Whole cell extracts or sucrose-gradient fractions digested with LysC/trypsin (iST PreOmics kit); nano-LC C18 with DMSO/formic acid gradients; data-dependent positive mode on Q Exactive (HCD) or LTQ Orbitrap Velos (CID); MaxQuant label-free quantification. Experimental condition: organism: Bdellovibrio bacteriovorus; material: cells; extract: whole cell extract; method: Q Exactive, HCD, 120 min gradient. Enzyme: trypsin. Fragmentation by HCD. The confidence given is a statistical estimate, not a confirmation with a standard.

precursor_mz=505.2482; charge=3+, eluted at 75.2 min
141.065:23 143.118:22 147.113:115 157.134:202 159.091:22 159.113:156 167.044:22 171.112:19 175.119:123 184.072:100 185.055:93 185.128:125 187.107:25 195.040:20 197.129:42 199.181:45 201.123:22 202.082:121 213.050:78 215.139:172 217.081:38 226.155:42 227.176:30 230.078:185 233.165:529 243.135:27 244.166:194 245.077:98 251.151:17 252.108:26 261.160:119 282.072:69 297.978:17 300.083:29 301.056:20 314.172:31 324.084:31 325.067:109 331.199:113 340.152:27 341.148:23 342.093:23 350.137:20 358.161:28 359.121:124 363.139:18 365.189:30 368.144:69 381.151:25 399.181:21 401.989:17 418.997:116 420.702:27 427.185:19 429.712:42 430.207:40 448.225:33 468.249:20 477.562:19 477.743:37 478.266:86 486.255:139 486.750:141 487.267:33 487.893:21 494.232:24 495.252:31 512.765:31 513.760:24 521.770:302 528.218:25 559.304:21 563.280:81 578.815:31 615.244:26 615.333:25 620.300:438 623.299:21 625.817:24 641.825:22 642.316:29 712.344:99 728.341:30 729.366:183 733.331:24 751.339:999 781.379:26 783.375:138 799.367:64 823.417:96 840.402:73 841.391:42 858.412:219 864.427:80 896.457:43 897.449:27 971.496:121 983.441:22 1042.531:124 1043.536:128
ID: NDEIALENHFSPK
Match confidence: confident
Chemical formula: C66H100N18O23; Calculated mass: 1512.7209 Da; Mass error: +1.3 ppm; Share of listed intensity explained: 35%; Cleavages seen: 11 of 12; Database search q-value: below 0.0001; Protein match: Repressor CpxP (B9G79_14095, A0A1Z3NAX6); Protein's organism: Bdellovibrio bacteriovorus; Measured neutral mass: 1512.723 Da; Order taken from the database: N1-D2
Peak assignments:
ion	m/z
y1	147.113
y2	244.166
y3	331.199
y4	478.266
y5	615.333
y6	729.366
y6++	365.189
y7	858.412
y7++	429.712
y8	971.496
y8++	486.255
y9	1042.531
y9++	521.770
b2	230.078
b3	359.121
y2-H2O	226.155
y3-NH3	314.172
y6-NH3	712.344
y7-H2O	840.402
y7-NH3	841.391
y7-H2O++	420.702
y8-NH3++	477.743
y9-H2O++	512.765
b2-NH3	213.050
b3-NH3	342.093
a2	202.082
internal DEI-H2O	340.152
internal DEI	358.161
internal ENH-H2O	363.139
internal ENH	381.151
internal NHF	399.181
internal ENHF	528.218
y9 isotope	1043.536